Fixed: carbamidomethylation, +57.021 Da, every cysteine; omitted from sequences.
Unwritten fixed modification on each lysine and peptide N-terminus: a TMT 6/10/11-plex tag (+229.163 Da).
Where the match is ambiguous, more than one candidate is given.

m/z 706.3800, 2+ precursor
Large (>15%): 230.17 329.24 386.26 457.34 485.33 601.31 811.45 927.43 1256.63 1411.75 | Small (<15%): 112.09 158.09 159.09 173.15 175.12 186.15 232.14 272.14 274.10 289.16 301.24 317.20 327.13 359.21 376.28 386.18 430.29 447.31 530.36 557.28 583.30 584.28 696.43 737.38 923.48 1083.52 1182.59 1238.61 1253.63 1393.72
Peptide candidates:
1. VGVPNDPTNGGR: 0.99
Modifications: only the fixed ones
Elemental formula: C56[13C]4H99N18[15N]O20
Calculated mass: 1410.7418 Da
Matched intensity: 81%
Bond coverage: 8 of 11
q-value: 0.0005
Labelled peaks: {"imm. R-17": 112.09, "y1-17": 158.09, "y1": 175.12, "cleaved tag": 230.17, "y2": 232.14, "y3-17": 272.14, "y3": 289.16, "a1": 301.24, "int PND": 327.13, "b1": 329.24, "y4-17": 386.18, "b2": 386.26, "a3": 457.34, "b3": 485.33, "y6-18": 583.30, "y6-17": 584.28, "y6": 601.31, "b5": 696.43, "b6": 811.45, "y9": 927.43, "y11": 1083.52, "p": 1411.75}

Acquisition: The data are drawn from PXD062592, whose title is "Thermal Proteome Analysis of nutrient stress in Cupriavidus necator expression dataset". Species: Cupriavidus necator H16. Conditions of this sample: strain: H16; material: cells. Protease: trypsin. Mass spectrometer: Q Exactive. Where isotope peaks gave a fragment's charge, it was converted to its singly charged m/z.